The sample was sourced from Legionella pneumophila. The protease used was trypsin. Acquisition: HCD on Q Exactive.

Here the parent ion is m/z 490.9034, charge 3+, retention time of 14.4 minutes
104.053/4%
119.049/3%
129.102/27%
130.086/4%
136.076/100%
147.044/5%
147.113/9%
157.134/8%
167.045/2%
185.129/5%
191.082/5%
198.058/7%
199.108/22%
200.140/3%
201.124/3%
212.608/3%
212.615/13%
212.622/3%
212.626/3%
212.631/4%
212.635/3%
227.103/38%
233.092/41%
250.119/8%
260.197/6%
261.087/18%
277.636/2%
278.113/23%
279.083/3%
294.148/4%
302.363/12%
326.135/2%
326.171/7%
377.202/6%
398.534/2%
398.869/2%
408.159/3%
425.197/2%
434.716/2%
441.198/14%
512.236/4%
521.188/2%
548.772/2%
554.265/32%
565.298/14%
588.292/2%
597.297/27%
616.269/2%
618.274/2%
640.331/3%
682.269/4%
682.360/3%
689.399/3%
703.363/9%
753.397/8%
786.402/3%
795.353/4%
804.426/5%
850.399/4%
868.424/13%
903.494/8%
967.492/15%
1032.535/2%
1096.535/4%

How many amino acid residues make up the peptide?
It contains 12 residues.

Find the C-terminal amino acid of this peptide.
It is lysine (K).

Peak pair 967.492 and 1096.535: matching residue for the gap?
The step is 129.043; glutamate (E) has residue mass 129.043 and matches it.

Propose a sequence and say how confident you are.
YNPEVDAKPYM(ox)K - very high, 99%

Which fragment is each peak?
* 147.113 = y1 +K
* 294.148 = y2 +M(ox)
* 554.265 = y4 +PY
* 277.636 = y4^2
* 682.360 = y5 +K
* 753.397 = y6 +A
* 377.202 = y6^2
* 868.424 = y7 +D
* 434.716 = y7^2
* 967.492 = y8 +V
* 1096.535 = y9 +E
* 548.772 = y9^2
* 597.297 = y10^2 +P
* 398.534 = y10^3
* 278.113 = b2 +YN
* 129.102 = y1-H2O
* 130.086 = y1-NH3
* 689.399 = y6-CH4SO
* 804.426 = y7-CH4SO
* 903.494 = y8-CH4SO
* 1032.535 = y9-CH4SO
* 565.298 = y10-CH4SO^2
* 588.292 = y10-H2O^2
* 261.087 = b2-NH3
* 250.119 = a2
* 199.108 = int(PE-CO)
* 200.140 = int(AK)
* 227.103 = int(PE)
* 326.171 = int(PEV)
* 408.159 = int(PYM(ox))
* 441.198 = int(PEVD)
* 512.236 = int(PEVDA)
* 640.331 = int(PEVDAK)
* 104.053 = M immonium
* 136.076 = Y immonium
* 398.869 = y10^3 M+1